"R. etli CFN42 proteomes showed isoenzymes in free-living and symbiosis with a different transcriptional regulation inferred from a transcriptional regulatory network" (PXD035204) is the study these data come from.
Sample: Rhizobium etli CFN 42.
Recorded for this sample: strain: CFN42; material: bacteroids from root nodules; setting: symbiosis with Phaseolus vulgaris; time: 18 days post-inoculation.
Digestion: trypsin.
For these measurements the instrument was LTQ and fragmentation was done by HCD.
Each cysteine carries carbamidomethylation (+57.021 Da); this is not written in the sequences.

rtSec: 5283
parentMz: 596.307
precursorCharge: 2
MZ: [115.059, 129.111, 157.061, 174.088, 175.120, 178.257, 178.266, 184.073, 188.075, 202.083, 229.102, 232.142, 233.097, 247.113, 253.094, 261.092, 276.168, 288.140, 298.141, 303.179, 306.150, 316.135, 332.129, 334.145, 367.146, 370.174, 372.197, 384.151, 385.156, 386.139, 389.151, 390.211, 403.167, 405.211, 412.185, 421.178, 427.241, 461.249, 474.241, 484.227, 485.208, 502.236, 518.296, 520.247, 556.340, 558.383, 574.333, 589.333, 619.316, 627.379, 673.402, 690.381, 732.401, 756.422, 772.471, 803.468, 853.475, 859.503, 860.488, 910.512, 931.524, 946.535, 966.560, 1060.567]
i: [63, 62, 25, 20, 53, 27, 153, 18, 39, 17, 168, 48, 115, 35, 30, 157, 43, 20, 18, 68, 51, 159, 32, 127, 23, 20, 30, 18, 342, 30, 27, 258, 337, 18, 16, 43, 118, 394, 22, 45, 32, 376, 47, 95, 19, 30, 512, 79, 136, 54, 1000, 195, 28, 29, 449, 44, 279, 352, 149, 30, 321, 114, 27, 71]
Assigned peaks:
b5: 502.236
y9: 931.524
y6: 690.381
b2: 261.092
y8: 860.488
a2: 233.097
y5: 589.333
y10: 1060.567
y1: 175.120
y4: 518.296
b5-H2O: 484.227
y7: 803.468
y2: 276.168
b3: 332.129
b4: 389.151
a5: 474.241
y3: 405.211
Match: MEAGLTAIETR
Assignment confidence: 99%
PTMs: none
Elemental formula: C49H86N14O18S
Calculated mass: 1190.5965 Da
Intensity explained: 23%
Bonds covered: 10 of 10
Source protein: Hypothetical conserved protein (RHE_CH02340, Q2K7R6)
Observed mass: 1190.599 Da
Order taken from the database: none